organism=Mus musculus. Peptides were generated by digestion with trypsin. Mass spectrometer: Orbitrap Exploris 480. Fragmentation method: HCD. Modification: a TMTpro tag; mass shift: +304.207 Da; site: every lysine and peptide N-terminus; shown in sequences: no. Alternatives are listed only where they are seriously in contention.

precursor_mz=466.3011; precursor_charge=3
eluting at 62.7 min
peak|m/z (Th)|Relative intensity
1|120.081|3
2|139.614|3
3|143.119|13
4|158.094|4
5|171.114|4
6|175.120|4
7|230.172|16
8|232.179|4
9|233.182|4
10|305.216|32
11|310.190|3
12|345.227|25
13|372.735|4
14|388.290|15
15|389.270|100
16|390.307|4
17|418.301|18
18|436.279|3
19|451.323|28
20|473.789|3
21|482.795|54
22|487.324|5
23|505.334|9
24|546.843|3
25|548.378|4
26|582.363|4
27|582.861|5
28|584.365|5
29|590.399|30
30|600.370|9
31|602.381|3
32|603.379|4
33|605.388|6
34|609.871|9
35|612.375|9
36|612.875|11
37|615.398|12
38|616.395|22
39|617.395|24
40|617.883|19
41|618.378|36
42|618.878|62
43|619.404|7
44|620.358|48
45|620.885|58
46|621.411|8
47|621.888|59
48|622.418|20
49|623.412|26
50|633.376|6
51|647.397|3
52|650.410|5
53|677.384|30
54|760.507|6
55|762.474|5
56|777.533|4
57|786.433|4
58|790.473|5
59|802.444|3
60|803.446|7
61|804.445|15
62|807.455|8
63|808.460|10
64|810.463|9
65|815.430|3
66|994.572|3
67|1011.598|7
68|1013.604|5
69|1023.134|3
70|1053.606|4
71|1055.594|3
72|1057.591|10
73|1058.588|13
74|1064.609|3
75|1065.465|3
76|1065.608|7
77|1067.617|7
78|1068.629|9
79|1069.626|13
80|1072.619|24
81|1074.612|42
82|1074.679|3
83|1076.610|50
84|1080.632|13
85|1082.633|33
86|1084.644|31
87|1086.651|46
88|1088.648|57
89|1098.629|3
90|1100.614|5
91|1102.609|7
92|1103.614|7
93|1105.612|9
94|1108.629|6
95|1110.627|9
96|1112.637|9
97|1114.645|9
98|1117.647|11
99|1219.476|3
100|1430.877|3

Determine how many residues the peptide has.
It has 7 residues.

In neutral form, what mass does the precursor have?
From (m/z − 1.00728) × 3 we get 1395.881 Da.

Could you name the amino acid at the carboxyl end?
Lysine (K)

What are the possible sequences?
LSDGIRK
P(correct): 95%
Close rivals: none

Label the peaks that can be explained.
mz,ion
305.216,intact tag
389.270,y4++
390.307,a1+
418.301,b1+
451.323,y1+
473.789,b6++
487.324,b2-H2O+
505.334,b2+
590.399,y2-NH3+
620.358,b3+
677.384,b4+
760.507,y4-NH3+
762.474,a5+
777.533,y4+
790.473,b5+

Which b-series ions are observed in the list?
b1, b2, b3, b4, b5 and b6.